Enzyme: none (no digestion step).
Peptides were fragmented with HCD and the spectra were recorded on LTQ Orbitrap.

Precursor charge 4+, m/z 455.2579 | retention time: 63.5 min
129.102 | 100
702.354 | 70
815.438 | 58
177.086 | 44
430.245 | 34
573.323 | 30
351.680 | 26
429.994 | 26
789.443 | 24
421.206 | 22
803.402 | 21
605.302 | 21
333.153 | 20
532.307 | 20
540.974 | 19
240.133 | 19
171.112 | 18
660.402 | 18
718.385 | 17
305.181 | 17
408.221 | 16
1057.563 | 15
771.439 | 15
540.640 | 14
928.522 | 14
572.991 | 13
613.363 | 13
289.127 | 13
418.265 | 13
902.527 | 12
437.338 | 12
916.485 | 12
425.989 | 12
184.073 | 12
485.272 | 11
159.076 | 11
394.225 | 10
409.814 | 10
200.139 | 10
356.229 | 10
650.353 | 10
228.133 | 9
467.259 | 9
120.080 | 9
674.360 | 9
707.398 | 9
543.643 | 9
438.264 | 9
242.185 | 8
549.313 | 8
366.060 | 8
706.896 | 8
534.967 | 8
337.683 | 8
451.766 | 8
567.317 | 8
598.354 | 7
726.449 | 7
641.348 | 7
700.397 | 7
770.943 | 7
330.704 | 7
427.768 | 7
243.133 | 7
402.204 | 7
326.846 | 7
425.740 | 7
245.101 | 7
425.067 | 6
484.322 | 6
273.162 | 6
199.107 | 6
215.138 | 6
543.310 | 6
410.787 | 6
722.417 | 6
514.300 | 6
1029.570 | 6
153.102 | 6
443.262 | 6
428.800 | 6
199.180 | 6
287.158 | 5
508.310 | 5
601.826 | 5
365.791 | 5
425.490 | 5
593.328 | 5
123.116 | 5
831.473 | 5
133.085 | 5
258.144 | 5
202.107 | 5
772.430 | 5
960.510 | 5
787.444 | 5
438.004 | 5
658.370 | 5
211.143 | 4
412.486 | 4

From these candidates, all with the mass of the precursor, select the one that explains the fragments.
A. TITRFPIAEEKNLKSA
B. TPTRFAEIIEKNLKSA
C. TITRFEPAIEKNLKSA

Chosen: B (TPTRFAEIIEKNLKSA).

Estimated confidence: confident, 99%
Annotation:
imm F: 120.080
y2-H2O: 159.076
a2: 171.112
y2: 177.086
b2: 199.107
y5-NH3++: 258.144
y3: 305.181
y6++: 330.704
b6++: 337.683
KNL internal: 356.229
b7++: 402.204
y4: 418.265
y15++++: 429.994
y15++++ iso1: 430.245
NLKS internal: 443.262
y8++: 451.766
KNLK internal: 484.322
IEKN internal: 485.272
y9++: 508.310
y5-H2O: 514.300
y5: 532.307
y14+++: 540.640
y14+++ iso1: 540.974
y15+++: 572.991
y6: 660.402
b6: 674.360
PTRFAE internal: 702.354
y7-H2O: 771.439
y7: 789.443
b7: 803.402
y8: 902.527
b8: 916.485
b9: 1029.570